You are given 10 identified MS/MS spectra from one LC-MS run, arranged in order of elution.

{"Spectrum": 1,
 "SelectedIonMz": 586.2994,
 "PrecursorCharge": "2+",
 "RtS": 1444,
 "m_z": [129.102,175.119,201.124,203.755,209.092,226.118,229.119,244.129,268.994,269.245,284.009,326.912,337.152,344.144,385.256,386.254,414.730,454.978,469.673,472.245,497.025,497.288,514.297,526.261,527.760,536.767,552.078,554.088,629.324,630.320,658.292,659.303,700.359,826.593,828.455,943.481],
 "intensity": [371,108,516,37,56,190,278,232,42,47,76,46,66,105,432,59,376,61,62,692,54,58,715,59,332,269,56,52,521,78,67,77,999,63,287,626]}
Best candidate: VEDKADEPIR - 99%
Modified residues: none | Bonds covered: 8 of 9 | Order not fixed by the main ion series: P8-I9
Interpreted peaks:
y1	175.119
a2	201.124
b2	229.119
internal DK	244.129
b3	344.144
y3	385.256
y7^2	414.730
b4	472.245
y4	514.297
y9-H2O^2	527.760
y9^2	536.767
y5	629.324
y6	700.359
y7	828.455
y8	943.481

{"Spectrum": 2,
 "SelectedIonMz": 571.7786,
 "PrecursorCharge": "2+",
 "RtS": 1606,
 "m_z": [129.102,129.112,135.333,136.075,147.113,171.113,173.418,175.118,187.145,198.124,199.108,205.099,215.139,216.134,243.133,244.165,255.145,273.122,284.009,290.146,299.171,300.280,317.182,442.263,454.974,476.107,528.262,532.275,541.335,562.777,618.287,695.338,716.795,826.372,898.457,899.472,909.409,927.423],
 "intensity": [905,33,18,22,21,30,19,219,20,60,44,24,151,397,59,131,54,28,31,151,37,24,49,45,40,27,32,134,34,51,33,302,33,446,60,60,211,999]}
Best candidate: SKTMYLEDR - 99%
Modified residues: none | Bonds covered: 7 of 8 | Order not fixed by the main ion series: L6-E7
Interpreted peaks:
immonium R	129.112
immonium Y	136.075
y1	175.118
b2-H2O	198.124
b2-NH3	199.108
internal LE-CO	215.139
b2	216.134
internal LE	243.133
y2-NH3	273.122
y2	290.146
b3-H2O	299.171
b3	317.182
y8^2	528.262
y4	532.275
parent-H2O^2	562.777
y5	695.338
y6	826.372
y7-H2O	909.409
y7	927.423

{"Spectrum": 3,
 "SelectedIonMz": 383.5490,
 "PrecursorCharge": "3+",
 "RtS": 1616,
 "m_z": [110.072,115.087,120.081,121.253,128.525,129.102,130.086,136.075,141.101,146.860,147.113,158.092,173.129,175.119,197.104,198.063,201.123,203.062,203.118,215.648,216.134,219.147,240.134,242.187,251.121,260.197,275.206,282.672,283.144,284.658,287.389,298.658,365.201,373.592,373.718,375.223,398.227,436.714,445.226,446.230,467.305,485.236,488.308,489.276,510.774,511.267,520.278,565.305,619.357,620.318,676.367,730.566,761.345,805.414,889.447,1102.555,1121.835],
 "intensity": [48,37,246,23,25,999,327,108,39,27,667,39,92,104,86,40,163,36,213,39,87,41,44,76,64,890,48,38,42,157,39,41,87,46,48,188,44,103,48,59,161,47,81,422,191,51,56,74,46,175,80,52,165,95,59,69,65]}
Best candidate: KSKEGMIDIK - 99%
Modified residues: none | Bonds covered: 8 of 9 | Order not fixed by the main ion series: G5-M6
Interpreted peaks:
y1-H2O	129.102
y1-NH3	130.086
y1	147.113
b2	216.134
y2-H2O	242.187
y2	260.197
y3	375.223
b8-NH3^2	436.714
b8^2	445.226
y4	488.308
y9^2	510.774
y6	676.367
y7	805.414
b8	889.447

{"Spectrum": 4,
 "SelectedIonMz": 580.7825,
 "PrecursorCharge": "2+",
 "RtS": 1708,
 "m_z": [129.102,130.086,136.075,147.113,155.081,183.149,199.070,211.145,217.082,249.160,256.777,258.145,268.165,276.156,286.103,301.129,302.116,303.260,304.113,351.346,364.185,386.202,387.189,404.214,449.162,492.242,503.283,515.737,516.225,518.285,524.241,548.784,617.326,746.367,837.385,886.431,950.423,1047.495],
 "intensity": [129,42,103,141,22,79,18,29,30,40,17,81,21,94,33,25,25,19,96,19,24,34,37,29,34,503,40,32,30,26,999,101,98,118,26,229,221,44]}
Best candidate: LPGM[+15.9949]ENVQEK - 99%
Modified residues: oxidation on M4 | Bonds covered: 9 of 9 | Order not fixed by the main ion series: none
Interpreted peaks:
y1-H2O	129.102
y1-NH3	130.086
y1	147.113
internal PG	155.081
a2	183.149
b2	211.145
y2-H2O	258.145
b3	268.165
y2	276.156
internal PGM[+15.9949]	302.116
y3-H2O	386.202
y3-NH3	387.189
y3	404.214
y9-CH4SO^2	492.242
y4	503.283
y9^2	524.241
parent-CH4SO^2	548.784
y5	617.326
y6	746.367
y8-CH4SO	886.431
y8	950.423

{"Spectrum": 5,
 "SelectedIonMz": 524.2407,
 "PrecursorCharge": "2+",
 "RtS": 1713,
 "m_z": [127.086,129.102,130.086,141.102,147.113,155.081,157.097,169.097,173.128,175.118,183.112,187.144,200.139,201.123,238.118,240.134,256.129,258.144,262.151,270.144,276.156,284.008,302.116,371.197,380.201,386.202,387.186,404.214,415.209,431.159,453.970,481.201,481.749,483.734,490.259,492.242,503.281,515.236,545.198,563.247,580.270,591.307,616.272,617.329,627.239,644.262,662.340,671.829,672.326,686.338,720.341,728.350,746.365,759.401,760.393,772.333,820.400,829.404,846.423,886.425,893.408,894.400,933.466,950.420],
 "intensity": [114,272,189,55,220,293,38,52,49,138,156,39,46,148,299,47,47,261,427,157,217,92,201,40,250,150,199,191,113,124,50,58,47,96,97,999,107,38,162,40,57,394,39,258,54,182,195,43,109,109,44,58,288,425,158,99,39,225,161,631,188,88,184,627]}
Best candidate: PGM[+15.9949]ENVQEK - 99%
Modified residues: oxidation on M3 | Bonds covered: 8 of 8 | Order not fixed by the main ion series: none
Interpreted peaks:
a2	127.086
y1-H2O	129.102
y1-NH3	130.086
y1	147.113
b2	155.081
b3-CH4SO	238.118
y2-H2O	258.144
y2	276.156
b3	302.116
y3-H2O	386.202
y3-NH3	387.186
y3	404.214
b4	431.159
b5-CH4SO	481.201
parent-CH4SO^2	492.242
y4	503.281
parent-H2O^2	515.236
b5	545.198
b6-CH4SO	580.270
a6	616.272
y5	617.329
b6-NH3	627.239
b6	644.262
y6-H2O	728.350
y6	746.365
b7	772.333
y7-CH4SO	829.404
y8-CH4SO	886.425
y7	893.408
y8	950.420

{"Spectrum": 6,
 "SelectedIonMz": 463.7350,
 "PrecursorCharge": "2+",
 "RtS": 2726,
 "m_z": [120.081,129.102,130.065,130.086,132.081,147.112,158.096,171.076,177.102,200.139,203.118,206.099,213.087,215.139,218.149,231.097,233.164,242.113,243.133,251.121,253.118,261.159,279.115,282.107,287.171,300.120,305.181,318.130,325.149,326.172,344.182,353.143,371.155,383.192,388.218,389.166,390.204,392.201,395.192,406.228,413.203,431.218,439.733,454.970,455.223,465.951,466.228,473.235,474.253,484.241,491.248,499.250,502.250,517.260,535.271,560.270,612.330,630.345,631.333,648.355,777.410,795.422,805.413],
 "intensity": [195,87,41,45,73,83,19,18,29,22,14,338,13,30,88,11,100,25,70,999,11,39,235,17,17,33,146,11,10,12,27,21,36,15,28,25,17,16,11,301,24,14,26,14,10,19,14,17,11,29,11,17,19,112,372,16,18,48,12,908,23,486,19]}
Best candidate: MFIETSAK - 99%
Modified residues: none | Bonds covered: 7 of 7 | Order not fixed by the main ion series: none
Interpreted peaks:
immonium F	120.081
y1-H2O	129.102
y1-NH3	130.086
y1	147.112
y2-H2O	200.139
internal ET-H2O	213.087
internal IE-CO	215.139
y2	218.149
internal ET	231.097
internal FI-CO	233.164
internal IE	243.133
a2	251.121
internal FI	261.159
b2	279.115
y3-H2O	287.171
internal ETS-H2O	300.120
y3	305.181
internal ETS	318.130
internal IET-H2O	326.172
internal IET	344.182
y4-H2O	388.218
internal ETSA	389.166
internal FIE	390.204
b3	392.201
y4	406.228
parent-NH3^2	455.223
internal FIET	491.248
y5-H2O	517.260
y5	535.271
y6-H2O	630.345
y6-NH3	631.333
y6	648.355
y7-H2O	777.410
y7	795.422

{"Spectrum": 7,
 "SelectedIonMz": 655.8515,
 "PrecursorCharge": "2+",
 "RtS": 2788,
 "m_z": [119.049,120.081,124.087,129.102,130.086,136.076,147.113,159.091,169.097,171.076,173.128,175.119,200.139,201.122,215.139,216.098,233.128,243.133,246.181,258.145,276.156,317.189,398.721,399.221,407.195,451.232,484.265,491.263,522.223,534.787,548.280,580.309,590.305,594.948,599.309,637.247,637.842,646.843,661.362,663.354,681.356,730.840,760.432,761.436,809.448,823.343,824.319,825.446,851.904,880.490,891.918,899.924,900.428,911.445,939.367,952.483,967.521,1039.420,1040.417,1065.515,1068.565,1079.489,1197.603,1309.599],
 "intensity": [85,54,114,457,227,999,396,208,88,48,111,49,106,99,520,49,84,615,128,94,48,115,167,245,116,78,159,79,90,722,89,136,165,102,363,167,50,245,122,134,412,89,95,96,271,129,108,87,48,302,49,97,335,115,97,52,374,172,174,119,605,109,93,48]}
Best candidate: IETSAKTGYNVK - 99%
Modified residues: none | Bonds covered: 9 of 11 | Order not fixed by the main ion series: G8-N10
Interpreted peaks:
y1-H2O	129.102
y1-NH3	130.086
immonium Y	136.076
y1	147.113
internal AK	200.139
a2	215.139
b2	243.133
y2	246.181
y9^2	484.265
y10^2	534.787
y5	580.309
y11-H2O^2	590.305
y11^2	599.309
parent-H2O^2	646.843
y6	681.356
y7	809.448
y8	880.490
y9	967.521
b10	1065.515
y10	1068.565
y11	1197.603

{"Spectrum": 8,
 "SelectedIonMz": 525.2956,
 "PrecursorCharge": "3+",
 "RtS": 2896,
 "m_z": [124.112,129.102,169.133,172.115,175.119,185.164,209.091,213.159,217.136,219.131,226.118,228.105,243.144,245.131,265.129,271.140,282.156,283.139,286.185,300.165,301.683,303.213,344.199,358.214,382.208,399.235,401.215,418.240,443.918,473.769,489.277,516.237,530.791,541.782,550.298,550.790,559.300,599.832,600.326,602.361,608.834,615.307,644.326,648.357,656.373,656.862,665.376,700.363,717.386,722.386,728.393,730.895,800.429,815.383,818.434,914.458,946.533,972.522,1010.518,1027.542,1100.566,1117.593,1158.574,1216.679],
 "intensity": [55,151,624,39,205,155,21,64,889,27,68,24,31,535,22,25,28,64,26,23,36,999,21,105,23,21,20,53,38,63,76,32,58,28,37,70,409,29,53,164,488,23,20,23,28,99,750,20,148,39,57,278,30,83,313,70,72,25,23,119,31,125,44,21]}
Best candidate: IMLVGNKTDLADKR - 99%
Modified residues: none | Bonds covered: 13 of 13 | Order not fixed by the main ion series: none
Interpreted peaks:
y1	175.119
internal LV-CO	185.164
internal LV	213.159
a2	217.136
internal NK	243.144
b2	245.131
internal VGN	271.140
y2-NH3	286.185
internal GNK	300.165
y5^2	301.683
y2	303.213
internal MLV	344.199
b3	358.214
internal VGNK	399.235
y3-NH3	401.215
y3	418.240
y12^3	443.918
y8^2	473.769
y4	489.277
y9^2	530.791
y10-H2O^2	550.298
y10-NH3^2	550.790
y10^2	559.300
y11-H2O^2	599.832
y11-NH3^2	600.326
y5	602.361
y11^2	608.834
y12-H2O^2	656.373
y12-NH3^2	656.862
y12^2	665.376
y6-NH3	700.363
y6	717.386
y13-NH3^2	722.386
y13^2	730.895
y7-H2O	800.429
y7	818.434
y8	946.533
b9	972.522
y10-NH3	1100.566
y10	1117.593

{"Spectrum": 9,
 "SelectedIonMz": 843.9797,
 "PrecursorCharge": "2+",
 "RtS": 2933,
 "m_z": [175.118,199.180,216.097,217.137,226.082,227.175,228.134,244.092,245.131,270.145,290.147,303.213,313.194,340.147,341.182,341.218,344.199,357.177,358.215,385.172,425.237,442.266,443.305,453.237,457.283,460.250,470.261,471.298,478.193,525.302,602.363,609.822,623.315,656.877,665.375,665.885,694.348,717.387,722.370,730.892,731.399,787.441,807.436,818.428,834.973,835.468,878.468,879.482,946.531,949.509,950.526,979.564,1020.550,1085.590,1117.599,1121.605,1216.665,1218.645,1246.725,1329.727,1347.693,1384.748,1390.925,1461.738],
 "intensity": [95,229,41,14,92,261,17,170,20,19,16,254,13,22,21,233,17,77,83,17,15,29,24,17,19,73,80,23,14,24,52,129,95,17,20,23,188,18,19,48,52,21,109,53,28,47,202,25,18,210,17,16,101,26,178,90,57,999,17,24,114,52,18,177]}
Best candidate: IIMLVGNKTDLADKR - 99%
Modified residues: none | Bonds covered: 11 of 14 | Order not fixed by the main ion series: G6-N7, L11-D13
Interpreted peaks:
y1	175.118
a2	199.180
b2	227.175
y2	303.213
internal MLV	344.199
b3	358.215
a4	443.305
internal IMLV	457.283
b4	471.298
y5	602.363
y12^2	665.375
y6	717.387
y13^2	730.892
y13^2 M+1	731.399
y14^2	787.441
y7	818.428
parent-H2O^2	834.973
parent-NH3^2	835.468
y8	946.531
b10	1085.590
y10	1117.599
y11	1216.665
b13	1384.748

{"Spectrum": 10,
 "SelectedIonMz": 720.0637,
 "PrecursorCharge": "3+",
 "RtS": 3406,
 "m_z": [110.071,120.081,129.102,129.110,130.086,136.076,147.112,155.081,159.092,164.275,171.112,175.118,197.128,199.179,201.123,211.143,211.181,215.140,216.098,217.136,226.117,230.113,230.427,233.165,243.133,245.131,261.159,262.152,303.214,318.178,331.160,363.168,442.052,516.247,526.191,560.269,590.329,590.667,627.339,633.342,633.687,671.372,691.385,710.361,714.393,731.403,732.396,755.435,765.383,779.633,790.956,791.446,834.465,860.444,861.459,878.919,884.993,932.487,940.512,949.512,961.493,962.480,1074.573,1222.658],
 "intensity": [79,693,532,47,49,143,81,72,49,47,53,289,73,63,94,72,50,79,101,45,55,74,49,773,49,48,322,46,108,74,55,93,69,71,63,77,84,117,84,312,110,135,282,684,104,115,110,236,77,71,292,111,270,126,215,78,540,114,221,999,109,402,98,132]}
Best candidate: FIETSAKTGYNVKQLFRR - 90%
Modified residues: none | Bonds covered: 7 of 17 | Order not fixed by the main ion series: F1-I2, T8-R17
Interpreted peaks:
immonium F	120.081
immonium Y	136.076
y1	175.118
internal IE-CO	215.140
a2	233.165
internal IE	243.133
b2	261.159
b5-H2O	560.269
y15^3	590.329
y15^3 M+1	590.667
y16^3	633.342
y11^2	691.385
parent-NH3^3	714.393
y12^2	755.435
y13^2	790.956
y14^2	834.465
b8-H2O	860.444
y15^2	884.993
y16-H2O^2	940.512
y16^2	949.512

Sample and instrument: The sample is from Homo sapiens. Fragmentation method: HCD.